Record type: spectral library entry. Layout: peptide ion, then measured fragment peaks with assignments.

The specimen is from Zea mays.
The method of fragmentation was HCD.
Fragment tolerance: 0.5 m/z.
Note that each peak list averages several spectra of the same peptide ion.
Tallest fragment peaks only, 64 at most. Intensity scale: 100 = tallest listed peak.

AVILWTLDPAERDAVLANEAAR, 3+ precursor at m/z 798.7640
(141.2, 1)
(143.1, 7)
(159.1, 3) immonium W
(171.2, 9) b2
(175.2, 3) y1
(199.2, 3) b4++
(227.2, 1)
(239.2, 4)
(272.3, 1)
(284.3, 18) b3
(285.3, 2)
(300.2, 2) y3-NH3
(317.3, 3) y3
(369.3, 2)
(397.4, 4) b4
(470.3, 1)
(484.4, 1)
(560.4, 2) y5
(569.4, 1)
(583.5, 2) b5
(584.5, 1) b5 isotope
(593.6, 4) y11++
(631.5, 4) y6
(632.4, 1) y6 isotope
(640.5, 1)
(684.5, 1) b6
(733.4, 4)
(734.1, 2)
(739.6, 1)
(742.2, 100) y14++
(743.1, 11)
(744.5, 6) y7
(745.5, 1) y7 isotope
(791.1, 1)
(843.6, 2)
(856.2, 10) y16++
(857.1, 2)
(897.8, 2)
(898.6, 1)
(906.8, 34) y17++
(907.7, 7)
(914.6, 4) y9
(915.6, 1) y9 isotope
(990.8, 5) y18-H2O++
(991.7, 2)
(999.8, 47) y18++
(1000.6, 11)
(1001.2, 2)
(1029.6, 2)
(1047.4, 2)
(1056.3, 19) y19++
(1057.2, 5)
(1112.9, 6) y20++
(1113.7, 2)
(1166.7, 1)
(1465.9, 1)
ID confidence: 0.99

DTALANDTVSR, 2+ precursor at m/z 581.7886
(144.1, 10)
(157.1, 14) y1-H2O
(175.1, 12) y1
(217.0, 17) b2
(224.1, 1)
(242.1, 6)
(270.0, 79) b3-H2O
(288.0, 30) b3
(370.2, 2)
(402.0, 4)
(454.2, 3) b5-H2O
(462.1, 24) y4
(572.3, 7)
(577.2, 11) y5
(685.7, 6)
(691.3, 54) y6
(762.3, 100) y7
(763.3, 36) y7 isotope
(805.3, 3)
(858.4, 3) y8-NH3
(875.4, 44) y8
(876.3, 13) y8 isotope
(908.3, 12)
(946.4, 24) y9
(947.5, 12) y9 isotope
ID confidence: 0.99

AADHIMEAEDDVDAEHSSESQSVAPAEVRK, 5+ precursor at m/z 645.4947
(129.1, 11)
(155.1, 10)
(159.1, 10)
(175.2, 10)
(187.1, 13)
(199.1, 12)
(201.1, 12)
(217.1, 11)
(225.1, 10)
(227.1, 10)
(245.1, 10)
(260.3, 12)
(282.2, 9)
(286.3, 11) y2-NH3
(346.1, 18)
(350.2, 27)
(350.8, 23)
(367.2, 13)
(369.3, 10)
(385.9, 28) y7++
(387.3, 13)
(395.2, 29) b4
(402.3, 14) y3
(403.3, 10)
(431.3, 11)
(466.1, 10)
(472.5, 14)
(480.3, 15) a5
(500.3, 11)
(508.4, 32) b5
(509.3, 12) b5 isotope
(529.4, 17)
(530.3, 10)
(531.5, 17) y4
(570.4, 16)
(571.4, 26)
(572.4, 15)
(586.1, 9)
(602.5, 19) y5
(603.4, 13)
(627.5, 11)
(628.4, 19)
(636.6, 11)
(637.4, 12)
(639.4, 28) b6
(642.4, 13)
(643.4, 12)
(691.4, 9)
(694.6, 10) y13++
(697.4, 10)
(699.5, 100) y6
(700.5, 42) y6 isotope
(701.5, 11)
(768.4, 39) b7
(769.4, 17) b7 isotope
(770.5, 57) y7
(771.5, 37) y7 isotope
(839.5, 20) b8
(840.4, 11) b8 isotope
(869.5, 11) y8
(916.5, 13)
(956.6, 14) y9
(1040.4, 10)
(1198.6, 9) b11
ID confidence: 0.99

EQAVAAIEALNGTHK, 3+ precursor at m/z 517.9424
(211.2, 9)
(240.2, 100) b2-H2O
(241.2, 16)
(256.3, 14)
(294.2, 6)
(313.3, 22)
(329.2, 8) b3
(382.3, 22)
(383.3, 6)
(385.3, 22) y3
(411.3, 8) b4-NH3
(424.3, 15) y4-H2O
(480.5, 3)
(483.3, 3)
(506.4, 9)
(523.4, 7)
(527.4, 31) y10++
(539.4, 17) y5-NH3
(553.5, 8) b6-NH3
(570.4, 18) b6
(651.5, 7) y6-H2O
(669.5, 60) y6
(670.5, 14) y6 isotope
(723.5, 15) y7-NH3
(740.5, 100) y7
(833.6, 7)
(851.5, 33)
(852.5, 18)
(870.5, 34)
(921.5, 10)
(982.6, 40) y9
(983.6, 14) y9 isotope
(1053.6, 19) y10
(1124.7, 20) y11
ID confidence: 0.99

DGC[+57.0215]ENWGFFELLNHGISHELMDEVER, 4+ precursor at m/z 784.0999
(133.8, 41)
(159.1, 32) immonium W
(172.1, 21)
(175.2, 27) y1
(177.1, 19)
(190.1, 30)
(199.2, 20)
(242.2, 25)
(244.1, 24)
(273.2, 26)
(277.2, 23)
(290.1, 18)
(301.2, 16)
(333.2, 45) b3
(358.2, 14)
(403.3, 16) y3
(404.2, 15)
(532.4, 51) y4
(579.5, 23) y9++
(622.7, 19)
(631.5, 16) y16+++
(647.4, 38) y5
(648.4, 15) y5 isotope
(708.1, 35) y12++
(723.6, 40) y18+++
(727.5, 15)
(741.5, 18)
(745.3, 15) b6-NH3
(772.5, 19) y19+++
(776.6, 48) y13++
(778.4, 55) y6
(779.5, 24) y6 isotope
(791.7, 68) y20+++ or b13++
(816.3, 17)
(825.0, 16)
(833.6, 61) y14++
(834.6, 18)
(847.9, 26)
(853.7, 19) y21+++
(890.2, 78) y15++
(891.5, 97) y7
(892.5, 27) y7 isotope
(929.1, 22)
(938.2, 15)
(946.8, 77) y16++
(947.6, 26)
(1002.0, 24)
(1002.8, 25)
(1011.3, 65) y17++
(1012.2, 21)
(1020.5, 48) y8
(1021.6, 22) y8 isotope
(1076.8, 15)
(1084.8, 100) y18++
(1085.7, 34)
(1157.5, 16) y9
(1158.4, 53) y19++
(1159.3, 16)
(1186.9, 76) y20++
(1187.8, 38)
(1244.7, 37) y10
(1245.7, 25) y10 isotope
(1414.8, 31) y12
(1415.8, 17)
ID confidence: 0.99